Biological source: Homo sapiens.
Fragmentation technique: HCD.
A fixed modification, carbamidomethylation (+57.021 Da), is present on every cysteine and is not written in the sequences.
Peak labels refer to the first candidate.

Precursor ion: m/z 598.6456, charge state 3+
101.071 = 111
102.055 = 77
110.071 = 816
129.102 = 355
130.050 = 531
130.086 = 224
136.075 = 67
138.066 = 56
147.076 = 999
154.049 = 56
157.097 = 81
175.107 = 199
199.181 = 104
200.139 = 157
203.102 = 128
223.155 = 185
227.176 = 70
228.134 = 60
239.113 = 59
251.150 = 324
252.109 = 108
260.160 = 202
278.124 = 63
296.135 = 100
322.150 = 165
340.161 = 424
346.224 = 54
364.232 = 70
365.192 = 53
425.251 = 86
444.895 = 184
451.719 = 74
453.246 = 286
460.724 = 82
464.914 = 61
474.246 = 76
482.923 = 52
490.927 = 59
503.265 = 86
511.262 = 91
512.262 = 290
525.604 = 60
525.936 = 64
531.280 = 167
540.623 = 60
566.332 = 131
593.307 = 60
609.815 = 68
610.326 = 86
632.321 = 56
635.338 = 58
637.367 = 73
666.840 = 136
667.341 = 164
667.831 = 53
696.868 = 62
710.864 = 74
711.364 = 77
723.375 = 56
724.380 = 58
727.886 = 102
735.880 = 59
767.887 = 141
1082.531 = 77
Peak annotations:
  147.076 y1
  260.160 y2
  511.262 y4
  727.886 y12++
  531.280 y13+++
  203.102 b2
  340.161 b3
  453.246 b4
  566.332 b5
  637.367 b6
  710.864 b12++
  767.887 b13++
  130.050 y1-NH3
  322.150 b3-H2O
  175.107 a2
  425.251 a4
  199.181 int. LI-CO
  200.139 int. AK
  223.155 int. HL-CO
  227.176 int. LI
  228.134 int. NL
  239.113 int. TH
  251.150 int. HL
  252.109 int. HN
  364.232 int. HLI
  365.192 int. IHN
  101.071 immonium Q
  102.055 immonium E
  110.071 immonium H
  711.364 b12++ iso1
Candidate peptides:
1. TTHLIAKEEM[+15.9949]IHNLQ (confidence 99%)
Mods: oxidation on M10 | Mass error: +0.4 ppm | Share of listed intensity explained: 66% | From protein: 26S proteasome non-ATPase regulatory subunit 12 (PSMD12, O00232) | Organism: Homo sapiens